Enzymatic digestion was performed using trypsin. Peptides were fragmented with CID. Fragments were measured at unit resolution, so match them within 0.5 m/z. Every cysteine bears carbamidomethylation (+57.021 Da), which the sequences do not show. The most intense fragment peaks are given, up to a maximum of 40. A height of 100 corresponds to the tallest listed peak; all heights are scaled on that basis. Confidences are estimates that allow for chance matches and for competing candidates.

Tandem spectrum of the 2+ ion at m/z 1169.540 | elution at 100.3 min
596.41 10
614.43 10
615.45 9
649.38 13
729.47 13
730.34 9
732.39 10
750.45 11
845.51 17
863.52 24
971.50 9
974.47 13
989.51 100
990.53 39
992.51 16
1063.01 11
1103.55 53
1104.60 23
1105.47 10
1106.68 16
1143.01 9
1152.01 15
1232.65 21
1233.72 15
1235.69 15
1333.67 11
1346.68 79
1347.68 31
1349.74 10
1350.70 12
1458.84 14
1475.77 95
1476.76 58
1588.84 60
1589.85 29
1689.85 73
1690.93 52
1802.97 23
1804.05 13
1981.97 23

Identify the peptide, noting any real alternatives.
* AEGDYITLENENPYDEQPLK [0.99]

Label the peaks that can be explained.
596.41 y5-H2O | 614.43 y5 | 649.38 b6 | 729.47 y6 | 732.39 b7-H2O | 750.45 b7 | 845.51 b8-H2O | 863.52 b8 | 971.50 y8-H2O | 974.47 b9-H2O | 989.51 y8 | 990.53 y8 isotope | 992.51 b9 | 1103.55 y9 | 1104.60 y9 isotope | 1106.68 b10 | 1232.65 y10 | 1233.72 y10 isotope | 1235.69 b11 | 1346.68 y11 | 1347.68 y11 isotope | 1349.74 b12 | 1475.77 y12 | 1476.76 y12 isotope | 1588.84 y13 | 1589.85 y13 isotope | 1689.85 y14 | 1690.93 y14 isotope | 1802.97 y15 | 1804.05 y15 isotope | 1981.97 b17

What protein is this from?
Nicotinate phosphoribosyltransferase (nadC, A0A0H3K9A0), residues 374 to 393.

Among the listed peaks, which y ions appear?
y5, y6, y8, y9, y10, y11, y12, y13, y14 and y15.